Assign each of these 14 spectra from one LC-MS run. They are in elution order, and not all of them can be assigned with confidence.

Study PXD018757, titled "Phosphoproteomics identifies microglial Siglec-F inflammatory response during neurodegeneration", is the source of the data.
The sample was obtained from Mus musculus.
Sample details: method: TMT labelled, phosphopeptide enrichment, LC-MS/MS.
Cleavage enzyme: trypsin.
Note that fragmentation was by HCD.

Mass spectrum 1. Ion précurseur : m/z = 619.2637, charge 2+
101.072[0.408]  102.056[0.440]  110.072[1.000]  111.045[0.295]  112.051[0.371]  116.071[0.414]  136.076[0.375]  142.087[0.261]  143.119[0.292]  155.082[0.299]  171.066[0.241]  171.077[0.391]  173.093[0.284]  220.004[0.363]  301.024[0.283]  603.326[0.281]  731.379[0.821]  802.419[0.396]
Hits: unknown
Measured neutral mass: 1236.513 Da

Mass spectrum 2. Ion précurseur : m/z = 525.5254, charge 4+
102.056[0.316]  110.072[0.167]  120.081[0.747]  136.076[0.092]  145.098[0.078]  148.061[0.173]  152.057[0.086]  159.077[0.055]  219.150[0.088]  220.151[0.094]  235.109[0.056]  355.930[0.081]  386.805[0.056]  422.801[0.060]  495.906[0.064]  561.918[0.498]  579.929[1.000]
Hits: unassigned
Measured neutral mass: 2098.072 Da

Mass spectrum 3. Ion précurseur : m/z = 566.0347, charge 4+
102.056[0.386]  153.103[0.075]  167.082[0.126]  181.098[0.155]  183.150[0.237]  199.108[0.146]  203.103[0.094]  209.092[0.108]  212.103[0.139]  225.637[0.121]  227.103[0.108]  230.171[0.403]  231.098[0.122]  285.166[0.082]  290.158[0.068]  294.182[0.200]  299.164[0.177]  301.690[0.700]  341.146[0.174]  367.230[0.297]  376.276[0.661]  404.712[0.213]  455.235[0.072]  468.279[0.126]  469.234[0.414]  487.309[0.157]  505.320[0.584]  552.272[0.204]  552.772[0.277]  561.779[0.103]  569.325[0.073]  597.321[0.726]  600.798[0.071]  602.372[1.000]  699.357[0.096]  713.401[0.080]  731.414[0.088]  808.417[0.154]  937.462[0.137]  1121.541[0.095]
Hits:
1. (tmt)-HTEPNETT(ph)PLTEPEK(tmt), 0.65
2. (tmt)-HTEPNETTPLT(ph)EPEK(tmt), 0.15
3. (tmt)-HTEPNET(ph)TPLTEPEK(tmt), 0.15
From protein: Isoform 2 of Neural cell adhesion molecule 1 (Ncam1, P13595-2); Measured neutral mass: 2260.110 Da
Fragment ions (top candidate):
102.056[0.386] [E immonium]  153.103[0.075] [?]  167.082[0.126] [?]  181.098[0.155] [?]  183.150[0.237] [?]  199.108[0.146] [int EP-CO]  203.103[0.094] [int TE-CO]  209.092[0.108] [int EP-H2O]  212.103[0.139] [int PN]  225.637[0.121] [b2-H2O^2+]  227.103[0.108] [int EP]  230.171[0.403] [whole tag]  231.098[0.122] [int TE]  285.166[0.082] [?]  290.158[0.068] [b3-H2O^2+]  294.182[0.200] [?]  299.164[0.177] [b3^2+]  301.690[0.700] [y3^2+]  341.146[0.174] [int EPN]  367.230[0.297] [b1]  376.276[0.661] [y1]  404.712[0.213] [b5^2+]  455.235[0.072] [?]  468.279[0.126] [b2]  469.234[0.414] [b6^2+]  487.309[0.157] [y2-H2O]  505.320[0.584] [y2]  552.272[0.204] [?]  552.772[0.277] [?]  561.779[0.103] [precursor-NH3^4+]  569.325[0.073] [a3]  597.321[0.726] [b3]  600.798[0.071] [?]  602.372[1.000] [y3]  699.357[0.096] [?]  713.401[0.080] [y4-H2O]  731.414[0.088] [y4]  808.417[0.154] [b5]  937.462[0.137] [b6]  1121.541[0.095] [b8-H3PO4]

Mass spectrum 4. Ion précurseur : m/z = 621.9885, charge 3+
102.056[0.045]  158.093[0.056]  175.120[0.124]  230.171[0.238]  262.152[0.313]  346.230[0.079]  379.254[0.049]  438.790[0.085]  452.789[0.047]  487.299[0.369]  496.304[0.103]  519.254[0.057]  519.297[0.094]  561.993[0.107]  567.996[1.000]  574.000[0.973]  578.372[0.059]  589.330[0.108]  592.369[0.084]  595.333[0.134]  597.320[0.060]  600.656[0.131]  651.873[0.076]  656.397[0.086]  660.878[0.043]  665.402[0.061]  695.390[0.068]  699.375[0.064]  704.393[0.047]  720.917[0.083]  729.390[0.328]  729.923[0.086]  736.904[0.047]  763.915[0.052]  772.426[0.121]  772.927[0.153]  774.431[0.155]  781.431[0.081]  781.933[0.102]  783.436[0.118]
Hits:
1. (tmt)-M(ox)SK(tmt)FS(ph)PIQESR, 0.85
2. (tmt)-M(ox)S(ph)K(tmt)FSPIQESR, 0.15
Mass error: +3.7 ppm; Backbone bonds with an ion: 4 of 10; From protein: Protein piccolo (Pclo, Q9QYX7); Measured neutral mass: 1862.944 Da
Fragment ions (top candidate):
102.056[0.045] [E immonium]  158.093[0.056] [y1-NH3]  175.120[0.124] [y1]  230.171[0.238] [whole tag]  262.152[0.313] [y2]  346.230[0.079] [?]  379.254[0.049] [?]  438.790[0.085] [?]  452.789[0.047] [?]  487.299[0.369] [?]  496.304[0.103] [?]  519.254[0.057] [y4]  519.297[0.094] [b5-H3PO4^2+]  561.993[0.107] [?]  567.996[1.000] [?]  574.000[0.973] [?]  578.372[0.059] [?]  589.330[0.108] [precursor-H3PO4^3+]  592.369[0.084] [int SK(tmt)F]  595.333[0.134] [?]  597.320[0.060] [?]  600.656[0.131] [precursor-CH4SO^3+]  651.873[0.076] [y9-H3PO4^2+]  656.397[0.086] [?]  660.878[0.043] [?]  665.402[0.061] [?]  695.390[0.068] [y10-H3PO4^2+]  699.375[0.064] [?]  704.393[0.047] [?]  720.917[0.083] [?]  729.390[0.328] [y6]  729.923[0.086] [?]  736.904[0.047] [?]  763.915[0.052] [?]  772.426[0.121] [?]  772.927[0.153] [?]  774.431[0.155] [?]  781.431[0.081] [?]  781.933[0.102] [?]  783.436[0.118] [?]

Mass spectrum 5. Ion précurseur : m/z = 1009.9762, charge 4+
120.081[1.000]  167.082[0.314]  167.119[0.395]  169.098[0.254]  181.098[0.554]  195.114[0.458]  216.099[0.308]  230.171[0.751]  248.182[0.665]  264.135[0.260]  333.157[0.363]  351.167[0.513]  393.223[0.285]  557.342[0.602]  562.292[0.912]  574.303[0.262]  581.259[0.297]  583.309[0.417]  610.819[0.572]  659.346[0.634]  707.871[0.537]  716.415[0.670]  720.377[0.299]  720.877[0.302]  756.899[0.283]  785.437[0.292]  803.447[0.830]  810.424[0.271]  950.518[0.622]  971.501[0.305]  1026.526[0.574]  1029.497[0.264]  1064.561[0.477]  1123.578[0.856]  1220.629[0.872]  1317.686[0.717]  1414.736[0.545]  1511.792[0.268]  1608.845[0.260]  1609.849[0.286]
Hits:
1. (tmt)-TLGSQSFNTSDSTMLT(ph)PPSS(ph)PPPPPPPNEEPATLR, 0.20
2. (tmt)-TLGSQSFNTSDS(ph)TMLTPPSS(ph)PPPPPPPNEEPATLR, 0.05
3. (tmt)-TLGSQSFNTSDS(ph)TMLT(ph)PPSSPPPPPPPNEEPATLR, 0.05
4. (tmt)-TLGSQSFNTS(ph)DSTMLTPPSS(ph)PPPPPPPNEEPATLR, 0.05
Measured neutral mass: 4035.876 Da
Fragment ions (top candidate):
120.081[1.000] [F immonium]  167.082[0.314] [?]  167.119[0.395] [int PP-CO]  169.098[0.254] [int PA]  181.098[0.554] [?]  195.114[0.458] [int PP]  216.099[0.308] [int SQ]  230.171[0.751] [whole tag]  248.182[0.665] [?]  264.135[0.260] [?]  333.157[0.363] [?]  351.167[0.513] [?]  393.223[0.285] [?]  557.342[0.602] [y5]  562.292[0.912] [y10^2+]  574.303[0.262] [?]  581.259[0.297] [?]  583.309[0.417] [?]  610.819[0.572] [y11^2+]  659.346[0.634] [y12^2+]  707.871[0.537] [y13^2+]  716.415[0.670] [b5]  720.377[0.299] [?]  720.877[0.302] [?]  756.899[0.283] [?]  785.437[0.292] [b6-H2O]  803.447[0.830] [b6]  810.424[0.271] [?]  950.518[0.622] [b7]  971.501[0.305] [?]  1026.526[0.574] [y9]  1029.497[0.264] [?]  1064.561[0.477] [b8]  1123.578[0.856] [y10]  1220.629[0.872] [y11]  1317.686[0.717] [y12]  1414.736[0.545] [y13]  1511.792[0.268] [y14]  1608.845[0.260] [y15]  1609.849[0.286] [y15 iso1]

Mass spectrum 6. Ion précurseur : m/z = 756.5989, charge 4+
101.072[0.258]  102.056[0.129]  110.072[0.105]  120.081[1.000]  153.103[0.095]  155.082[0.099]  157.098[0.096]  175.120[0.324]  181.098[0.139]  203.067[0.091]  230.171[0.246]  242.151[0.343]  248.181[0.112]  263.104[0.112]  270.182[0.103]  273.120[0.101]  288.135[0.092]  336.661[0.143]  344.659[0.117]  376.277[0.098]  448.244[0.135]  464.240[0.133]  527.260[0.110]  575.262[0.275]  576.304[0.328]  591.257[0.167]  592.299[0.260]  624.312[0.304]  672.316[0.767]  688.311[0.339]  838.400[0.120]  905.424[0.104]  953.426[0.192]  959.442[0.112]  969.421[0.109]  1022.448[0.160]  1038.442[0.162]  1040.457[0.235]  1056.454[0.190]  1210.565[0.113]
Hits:
1. (tmt)-SM(ox)QFDDSIGVLQANSQGFT(ph)PPGMDR, 0.45
2. (tmt)-SMQFDDSIGVLQANS(ph)QGFTPPGM(ox)DR, 0.40
From protein: Calcium-activated potassium channel subunit alpha-1 (Kcnma1, Q08460); Measured neutral mass: 3022.366 Da
Fragment ions (top candidate):
101.072[0.258] [Q immonium]  102.056[0.129] [?]  110.072[0.105] [?]  120.081[1.000] [F immonium]  153.103[0.095] [?]  155.082[0.099] [int PG]  157.098[0.096] [int GV]  175.120[0.324] [y1]  181.098[0.139] [?]  203.067[0.091] [int DS]  230.171[0.246] [whole tag]  242.151[0.343] [int LQ]  248.181[0.112] [?]  263.104[0.112] [int FD]  270.182[0.103] [int IGV]  273.120[0.101] [y2-NH3]  288.135[0.092] [y5^2+]  336.661[0.143] [y6^2+]  344.659[0.117] [?]  376.277[0.098] [?]  448.244[0.135] [?]  464.240[0.133] [b2]  527.260[0.110] [?]  575.262[0.275] [y5]  576.304[0.328] [?]  591.257[0.167] [?]  592.299[0.260] [b3]  624.312[0.304] [?]  672.316[0.767] [y6]  688.311[0.339] [?]  838.400[0.120] [?]  905.424[0.104] [b6-CH4SO]  953.426[0.192] [?]  959.442[0.112] [y9-H3PO4]  969.421[0.109] [b6]  1022.448[0.160] [?]  1038.442[0.162] [b7-H2O]  1040.457[0.235] [?]  1056.454[0.190] [b7]  1210.565[0.113] [?]

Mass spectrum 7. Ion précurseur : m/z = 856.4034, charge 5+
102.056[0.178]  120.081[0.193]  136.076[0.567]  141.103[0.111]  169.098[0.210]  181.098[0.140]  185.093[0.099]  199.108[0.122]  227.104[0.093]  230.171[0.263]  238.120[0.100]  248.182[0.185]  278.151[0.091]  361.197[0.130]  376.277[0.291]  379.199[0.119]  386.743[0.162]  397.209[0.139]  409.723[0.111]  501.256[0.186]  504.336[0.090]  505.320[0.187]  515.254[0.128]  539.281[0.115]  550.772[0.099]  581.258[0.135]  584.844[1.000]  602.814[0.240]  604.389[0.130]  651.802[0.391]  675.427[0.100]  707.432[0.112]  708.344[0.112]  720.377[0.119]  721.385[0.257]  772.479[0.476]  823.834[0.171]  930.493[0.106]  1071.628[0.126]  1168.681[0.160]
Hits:
1. (tmt)-GHDLS(ph)PLASDILTNTS(ph)GSM(ox)DEGDDYLPPTTPAVEK(tmt), 0.20
2. (tmt)-GHDLS(ph)PLASDILTNTSGS(ph)M(ox)DEGDDYLPPTTPAVEK(tmt), 0.20
3. (tmt)-GHDLS(ph)PLASDILTNT(ph)SGSM(ox)DEGDDYLPPTTPAVEK(tmt), 0.15
4. (tmt)-GHDLS(ph)PLASDILT(ph)NTSGSM(ox)DEGDDYLPPTTPAVEK(tmt), 0.15
Measured neutral mass: 4276.981 Da
Fragment ions (top candidate):
102.056[0.178] [E immonium]  120.081[0.193] [?]  136.076[0.567] [Y immonium]  141.103[0.111] [int PA-CO]  169.098[0.210] [int PA]  181.098[0.140] [int PT-H2O]  185.093[0.099] [?]  199.108[0.122] [int PT]  227.104[0.093] [?]  230.171[0.263] [whole tag]  238.120[0.100] [?]  248.182[0.185] [?]  278.151[0.091] [?]  361.197[0.130] [b5-H3PO4^2+]  376.277[0.291] [y1]  379.199[0.119] [?]  386.743[0.162] [y5^2+]  397.209[0.139] [int PPTT]  409.723[0.111] [b6-H3PO4^2+]  501.256[0.186] [?]  504.336[0.090] [?]  505.320[0.187] [y2]  515.254[0.128] [b7^2+]  539.281[0.115] [b3]  550.772[0.099] [b8^2+]  581.258[0.135] [?]  584.844[1.000] [y9^2+]  602.814[0.240] [b10-H3PO4^2+]  604.389[0.130] [y3]  651.802[0.391] [b10^2+]  675.427[0.100] [y4]  707.432[0.112] [?]  708.344[0.112] [b11^2+]  720.377[0.119] [?]  721.385[0.257] [b5-H3PO4]  772.479[0.476] [y5]  823.834[0.171] [?]  930.493[0.106] [?]  1071.628[0.126] [y8]  1168.681[0.160] [y9]

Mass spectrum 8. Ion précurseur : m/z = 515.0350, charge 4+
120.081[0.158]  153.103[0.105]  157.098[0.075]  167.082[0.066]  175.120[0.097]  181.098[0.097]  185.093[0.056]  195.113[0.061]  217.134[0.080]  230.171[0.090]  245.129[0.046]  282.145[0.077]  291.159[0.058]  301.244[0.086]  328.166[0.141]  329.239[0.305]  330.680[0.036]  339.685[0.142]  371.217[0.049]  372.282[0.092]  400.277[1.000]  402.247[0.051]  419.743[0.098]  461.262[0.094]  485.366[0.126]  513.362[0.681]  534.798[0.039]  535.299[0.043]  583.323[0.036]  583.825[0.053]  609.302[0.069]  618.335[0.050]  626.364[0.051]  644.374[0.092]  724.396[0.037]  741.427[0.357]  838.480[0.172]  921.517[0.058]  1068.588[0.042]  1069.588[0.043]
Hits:
1. (tmt)-VAIPPSPFT(ph)PPELNLR, 0.98
Mass error: +7.2 ppm; Backbone bonds with an ion: 8 of 15; From protein: Family with sequence similarity 217, member B (Fam217b, A2AJW5); Measured neutral mass: 2056.111 Da
Fragment ions:
120.081[0.158] [F immonium]  153.103[0.105] [?]  157.098[0.075] [int PS-CO]  167.082[0.066] [int PS-H2O]  175.120[0.097] [y1]  181.098[0.097] [?]  185.093[0.056] [int PS]  195.113[0.061] [int PP]  217.134[0.080] [int PF-CO]  230.171[0.090] [whole tag]  245.129[0.046] [int PF]  282.145[0.077] [int PPS]  291.159[0.058] [?]  301.244[0.086] [a1]  328.166[0.141] [?]  329.239[0.305] [b1]  330.680[0.036] [?]  339.685[0.142] [?]  371.217[0.049] [y6^2+]  372.282[0.092] [a2]  400.277[1.000] [b2]  402.247[0.051] [y3]  419.743[0.098] [y7^2+]  461.262[0.094] [y8-H3PO4^2+]  485.366[0.126] [a3]  513.362[0.681] [b3]  534.798[0.039] [y9-H3PO4^2+]  535.299[0.043] [y9-H3PO4^2+ iso1]  583.323[0.036] [y10-H3PO4^2+]  583.825[0.053] [?]  609.302[0.069] [?]  618.335[0.050] [?]  626.364[0.051] [y5-H2O]  644.374[0.092] [y5]  724.396[0.037] [y6-NH3]  741.427[0.357] [y6]  838.480[0.172] [y7]  921.517[0.058] [y8-H3PO4]  1068.588[0.042] [y9-H3PO4]  1069.588[0.043] [y9-H3PO4 iso1]

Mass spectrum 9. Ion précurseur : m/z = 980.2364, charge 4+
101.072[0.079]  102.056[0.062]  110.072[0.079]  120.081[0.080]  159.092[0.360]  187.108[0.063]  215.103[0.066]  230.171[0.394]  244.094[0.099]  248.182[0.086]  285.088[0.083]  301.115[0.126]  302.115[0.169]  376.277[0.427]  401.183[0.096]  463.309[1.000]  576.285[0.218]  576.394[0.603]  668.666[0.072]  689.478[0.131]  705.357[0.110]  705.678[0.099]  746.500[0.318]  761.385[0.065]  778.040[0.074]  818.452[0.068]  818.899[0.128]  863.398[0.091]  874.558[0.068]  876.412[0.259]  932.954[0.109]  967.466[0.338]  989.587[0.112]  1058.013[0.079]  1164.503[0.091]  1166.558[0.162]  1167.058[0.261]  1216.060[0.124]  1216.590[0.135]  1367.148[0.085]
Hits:
1. (tmt)-SSGDGTEWDK(tmt)DDLS(ph)PTAEVWDVDQGLISK(tmt), 0.95
Mass error: +7.7 ppm; Backbone bonds with an ion: 14 of 28; From protein: Striatin-3 (Strn3, Q9ERG2); Measured neutral mass: 3916.916 Da
Fragment ions:
101.072[0.079] [Q immonium]  102.056[0.062] [E immonium]  110.072[0.079] [?]  120.081[0.080] [?]  159.092[0.360] [W immonium]  187.108[0.063] [int DV-CO]  215.103[0.066] [int DV]  230.171[0.394] [whole tag]  244.094[0.099] [int DQ]  248.182[0.086] [?]  285.088[0.083] [?]  301.115[0.126] [int DQG]  302.115[0.169] [int WD]  376.277[0.427] [y1]  401.183[0.096] [int VWD]  463.309[1.000] [y2]  576.285[0.218] [b4]  576.394[0.603] [y3]  668.666[0.072] [?]  689.478[0.131] [y4]  705.357[0.110] [?]  705.678[0.099] [?]  746.500[0.318] [y5]  761.385[0.065] [b10^2+]  778.040[0.074] [?]  818.452[0.068] [?]  818.899[0.128] [b11^2+]  863.398[0.091] [b7]  874.558[0.068] [y6]  876.412[0.259] [b12^2+]  932.954[0.109] [b13^2+]  967.466[0.338] [b14-H3PO4^2+]  989.587[0.112] [y7]  1058.013[0.079] [?]  1164.503[0.091] [b9]  1166.558[0.162] [b18-H3PO4^2+]  1167.058[0.261] [b18-H3PO4^2+ iso1]  1216.060[0.124] [?]  1216.590[0.135] [?]  1367.148[0.085] [?]

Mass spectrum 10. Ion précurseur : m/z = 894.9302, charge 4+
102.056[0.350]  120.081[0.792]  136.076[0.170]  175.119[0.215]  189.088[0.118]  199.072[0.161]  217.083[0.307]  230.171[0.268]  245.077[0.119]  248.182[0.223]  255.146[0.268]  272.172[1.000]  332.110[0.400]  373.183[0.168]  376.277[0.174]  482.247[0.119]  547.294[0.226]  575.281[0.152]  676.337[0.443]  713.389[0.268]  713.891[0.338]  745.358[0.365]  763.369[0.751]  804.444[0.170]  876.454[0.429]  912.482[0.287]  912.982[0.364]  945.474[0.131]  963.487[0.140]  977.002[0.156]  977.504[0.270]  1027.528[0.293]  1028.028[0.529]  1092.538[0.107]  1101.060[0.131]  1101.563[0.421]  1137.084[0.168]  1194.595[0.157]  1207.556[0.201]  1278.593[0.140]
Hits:
1. (tmt)-STEESLSEDAFTESELS(ph)PIREELLSSEPR, 0.98
Mass error: +8.7 ppm; Backbone bonds with an ion: 12 of 28; From protein: Oxidation resistance protein 1 (Oxr1, Q4KMM3); Measured neutral mass: 3575.692 Da
Fragment ions:
102.056[0.350] [E immonium]  120.081[0.792] [F immonium]  136.076[0.170] [?]  175.119[0.215] [y1]  189.088[0.118] [int ES-CO]  199.072[0.161] [int ES-H2O]  217.083[0.307] [int ES]  230.171[0.268] [whole tag]  245.077[0.119] [int ED]  248.182[0.223] [?]  255.146[0.268] [y2-NH3]  272.172[1.000] [y2]  332.110[0.400] [int SED]  373.183[0.168] [?]  376.277[0.174] [?]  482.247[0.119] [?]  547.294[0.226] [b3]  575.281[0.152] [y5]  676.337[0.443] [b4]  713.389[0.268] [y12^2+]  713.891[0.338] [y12^2+ iso1]  745.358[0.365] [b5-H2O]  763.369[0.751] [b5]  804.444[0.170] [y14-H3PO4^2+]  876.454[0.429] [b6]  912.482[0.287] [y8-H2O]  912.982[0.364] [?]  945.474[0.131] [b7-H2O]  963.487[0.140] [b7]  977.002[0.156] [y17-H3PO4^2+]  977.504[0.270] [y17-H3PO4^2+ iso1]  1027.528[0.293] [y18-H3PO4^2+]  1028.028[0.529] [y18-H3PO4^2+ iso1]  1092.538[0.107] [b8]  1101.060[0.131] [y19-H3PO4^2+]  1101.563[0.421] [?]  1137.084[0.168] [?]  1194.595[0.157] [?]  1207.556[0.201] [b9]  1278.593[0.140] [b10]

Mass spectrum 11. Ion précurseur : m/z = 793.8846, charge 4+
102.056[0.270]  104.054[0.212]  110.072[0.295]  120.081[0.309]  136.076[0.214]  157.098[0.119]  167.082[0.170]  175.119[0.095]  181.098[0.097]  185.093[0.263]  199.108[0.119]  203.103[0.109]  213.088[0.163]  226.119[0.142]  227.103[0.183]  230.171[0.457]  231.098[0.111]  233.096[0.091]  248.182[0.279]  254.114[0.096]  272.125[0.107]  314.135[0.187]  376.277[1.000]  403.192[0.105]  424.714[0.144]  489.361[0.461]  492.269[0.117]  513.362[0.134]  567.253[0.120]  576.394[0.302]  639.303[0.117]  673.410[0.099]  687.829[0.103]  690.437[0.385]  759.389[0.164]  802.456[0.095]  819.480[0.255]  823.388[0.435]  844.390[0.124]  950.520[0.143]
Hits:
1. (tmt)-DFM(ox)TT(ph)PPC(cam)ITTETISTTMENSLK(tmt), 0.55
2. (tmt)-DFM(ox)T(ph)TPPC(cam)ITTETISTTMENSLK(tmt), 0.30
Measured neutral mass: 3171.509 Da
Fragment ions (top candidate):
102.056[0.270] [E immonium]  104.054[0.212] [M immonium]  110.072[0.295] [?]  120.081[0.309] [F immonium]  136.076[0.214] [?]  157.098[0.119] [?]  167.082[0.170] [?]  175.119[0.095] [?]  181.098[0.097] [?]  185.093[0.263] [int TT-H2O]  199.108[0.119] [?]  203.103[0.109] [int TT]  213.088[0.163] [int TE-H2O]  226.119[0.142] [?]  227.103[0.183] [?]  230.171[0.457] [whole tag]  231.098[0.111] [int TE]  233.096[0.091] [int TM]  248.182[0.279] [?]  254.114[0.096] [?]  272.125[0.107] [?]  314.135[0.187] [?]  376.277[1.000] [y1]  403.192[0.105] [?]  424.714[0.144] [?]  489.361[0.461] [y2]  492.269[0.117] [b2]  513.362[0.134] [?]  567.253[0.120] [?]  576.394[0.302] [y3]  639.303[0.117] [b3]  673.410[0.099] [y4-NH3]  687.829[0.103] [?]  690.437[0.385] [y4]  759.389[0.164] [?]  802.456[0.095] [y5-NH3]  819.480[0.255] [y5]  823.388[0.435] [b5-H3PO4]  844.390[0.124] [?]  950.520[0.143] [y6]

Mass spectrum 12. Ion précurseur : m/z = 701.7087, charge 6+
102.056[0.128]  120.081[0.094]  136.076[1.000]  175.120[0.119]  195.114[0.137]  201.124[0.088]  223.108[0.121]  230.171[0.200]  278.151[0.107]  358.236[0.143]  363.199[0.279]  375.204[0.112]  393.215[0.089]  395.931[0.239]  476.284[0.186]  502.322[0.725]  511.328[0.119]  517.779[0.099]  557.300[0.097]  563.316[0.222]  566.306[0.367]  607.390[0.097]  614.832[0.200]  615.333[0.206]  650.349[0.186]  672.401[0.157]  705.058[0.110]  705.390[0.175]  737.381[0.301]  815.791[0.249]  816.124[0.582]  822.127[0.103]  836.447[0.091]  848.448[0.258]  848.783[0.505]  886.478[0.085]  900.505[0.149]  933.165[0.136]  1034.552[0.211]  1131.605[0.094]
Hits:
1. (tmt)-ISK(tmt)FS(ph)PIEEAK(tmt)DVESDLASYPPPTVSSSLTSR, 0.75
2. (tmt)-IS(ph)K(tmt)FSPIEEAK(tmt)DVESDLASYPPPTVSSSLTSR, 0.10
From protein: Protein bassoon (Bsn, O88737); Measured neutral mass: 4204.209 Da
Fragment ions (top candidate):
102.056[0.128] [E immonium]  120.081[0.094] [F immonium]  136.076[1.000] [Y immonium]  175.120[0.119] [y1]  195.114[0.137] [int PP]  201.124[0.088] [int TV]  223.108[0.121] [?]  230.171[0.200] [whole tag]  278.151[0.107] [?]  358.236[0.143] [?]  363.199[0.279] [y3]  375.204[0.112] [?]  393.215[0.089] [int PPPT]  395.931[0.239] [?]  476.284[0.186] [y4]  502.322[0.725] [b5-H3PO4^2+]  511.328[0.119] [?]  517.779[0.099] [y10^2+]  557.300[0.097] [y11-H2O^2+]  563.316[0.222] [y5]  566.306[0.367] [y11^2+]  607.390[0.097] [b7-H3PO4^2+]  614.832[0.200] [y12^2+]  615.333[0.206] [y12^2+ iso1]  650.349[0.186] [y6]  672.401[0.157] [?]  705.058[0.110] [b12^3+]  705.390[0.175] [b12^3+ iso1]  737.381[0.301] [y7]  815.791[0.249] [?]  816.124[0.582] [?]  822.127[0.103] [?]  836.447[0.091] [y8]  848.448[0.258] [b16^3+]  848.783[0.505] [b16^3+ iso1]  886.478[0.085] [?]  900.505[0.149] [?]  933.165[0.136] [?]  1034.552[0.211] [y10]  1131.605[0.094] [y11]

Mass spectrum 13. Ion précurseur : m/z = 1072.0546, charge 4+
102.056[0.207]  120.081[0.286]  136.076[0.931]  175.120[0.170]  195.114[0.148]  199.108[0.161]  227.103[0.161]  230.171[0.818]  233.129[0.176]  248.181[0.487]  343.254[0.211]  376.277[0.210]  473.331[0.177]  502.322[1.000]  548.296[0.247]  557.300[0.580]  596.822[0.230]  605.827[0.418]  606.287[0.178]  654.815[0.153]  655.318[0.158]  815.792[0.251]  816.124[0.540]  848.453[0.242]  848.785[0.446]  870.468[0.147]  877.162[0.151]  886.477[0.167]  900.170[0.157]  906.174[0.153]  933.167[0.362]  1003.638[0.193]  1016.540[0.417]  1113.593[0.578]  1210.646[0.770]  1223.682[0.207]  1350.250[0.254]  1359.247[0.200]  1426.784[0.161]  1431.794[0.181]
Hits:
1. (tmt)-ISK(tmt)FS(ph)PIEEAK(tmt)DVESDLASYPPPTVSSSLTS(ph)R, 0.10
2. (tmt)-ISK(tmt)FS(ph)PIEEAK(tmt)DVESDLASYPPPTVS(ph)SSLTSR, 0.10
3. (tmt)-ISK(tmt)FS(ph)PIEEAK(tmt)DVESDLASYPPPTVSSS(ph)LTSR, 0.10
4. (tmt)-ISK(tmt)FS(ph)PIEEAK(tmt)DVESDLASYPPPTVSS(ph)SLTSR, 0.10
Measured neutral mass: 4284.189 Da
Fragment ions (top candidate):
102.056[0.207] [E immonium]  120.081[0.286] [F immonium]  136.076[0.931] [Y immonium]  175.120[0.170] [y1]  195.114[0.148] [int PP]  199.108[0.161] [int PT]  227.103[0.161] [?]  230.171[0.818] [whole tag]  233.129[0.176] [?]  248.181[0.487] [?]  343.254[0.211] [b1]  376.277[0.210] [?]  473.331[0.177] [?]  502.322[1.000] [b5-H3PO4^2+]  548.296[0.247] [?]  557.300[0.580] [y11-H3PO4^2+]  596.822[0.230] [?]  605.827[0.418] [y12-H3PO4^2+]  606.287[0.178] [y11^2+]  654.815[0.153] [y12^2+]  655.318[0.158] [y12^2+ iso1]  815.792[0.251] [?]  816.124[0.540] [?]  848.453[0.242] [b16^3+]  848.785[0.446] [b16^3+ iso1]  870.468[0.147] [?]  877.162[0.151] [?]  886.477[0.167] [?]  900.170[0.157] [?]  906.174[0.153] [?]  933.167[0.362] [?]  1003.638[0.193] [b5-H3PO4]  1016.540[0.417] [y10-H3PO4]  1113.593[0.578] [y11-H3PO4]  1210.646[0.770] [y12-H3PO4]  1223.682[0.207] [?]  1350.250[0.254] [?]  1359.247[0.200] [?]  1426.784[0.161] [?]  1431.794[0.181] [?]

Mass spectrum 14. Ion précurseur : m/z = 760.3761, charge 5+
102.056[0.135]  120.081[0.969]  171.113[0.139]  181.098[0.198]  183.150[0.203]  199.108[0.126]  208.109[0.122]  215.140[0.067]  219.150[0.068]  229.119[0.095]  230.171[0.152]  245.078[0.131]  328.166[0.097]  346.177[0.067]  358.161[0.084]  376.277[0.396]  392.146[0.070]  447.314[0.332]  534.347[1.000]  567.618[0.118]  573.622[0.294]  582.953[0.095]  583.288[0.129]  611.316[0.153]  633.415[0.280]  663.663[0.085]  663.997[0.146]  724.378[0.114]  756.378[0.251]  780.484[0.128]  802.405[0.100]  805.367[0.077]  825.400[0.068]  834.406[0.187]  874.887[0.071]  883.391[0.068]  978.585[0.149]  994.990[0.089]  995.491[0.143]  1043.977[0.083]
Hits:
1. (tmt)-M(ox)K(tmt)ES(ph)ETFSDSS(ph)PIEIIDEFPTFVSAK(tmt), 0.30
2. (tmt)-M(ox)K(tmt)ESET(ph)FSDSS(ph)PIEIIDEFPTFVSAK(tmt), 0.25
3. (tmt)-M(ox)K(tmt)ESETFS(ph)DSS(ph)PIEIIDEFPTFVSAK(tmt), 0.15
4. (tmt)-M(ox)K(tmt)ES(ph)ETFSDS(ph)SPIEIIDEFPTFVSAK(tmt), 0.05
Measured neutral mass: 3796.844 Da
Fragment ions (top candidate):
102.056[0.135] [E immonium]  120.081[0.969] [F immonium]  171.113[0.139] [int PT-CO]  181.098[0.198] [int PT-H2O]  183.150[0.203] [?]  199.108[0.126] [int PT]  208.109[0.122] [?]  215.140[0.067] [?]  219.150[0.068] [?]  229.119[0.095] [int ID]  230.171[0.152] [whole tag]  245.078[0.131] [int DE]  328.166[0.097] [int FPT-H2O]  346.177[0.067] [int FPT]  358.161[0.084] [int IDE]  376.277[0.396] [y1]  392.146[0.070] [int DEF]  447.314[0.332] [y2]  534.347[1.000] [y3]  567.618[0.118] [?]  573.622[0.294] [?]  582.953[0.095] [?]  583.288[0.129] [?]  611.316[0.153] [?]  633.415[0.280] [y4]  663.663[0.085] [?]  663.997[0.146] [?]  724.378[0.114] [?]  756.378[0.251] [b9-H3PO4^2+]  780.484[0.128] [y5]  802.405[0.100] [?]  805.367[0.077] [b9^2+]  825.400[0.068] [?]  834.406[0.187] [?]  874.887[0.071] [?]  883.391[0.068] [b11-H3PO4^2+]  978.585[0.149] [y7]  994.990[0.089] [?]  995.491[0.143] [?]  1043.977[0.083] [?]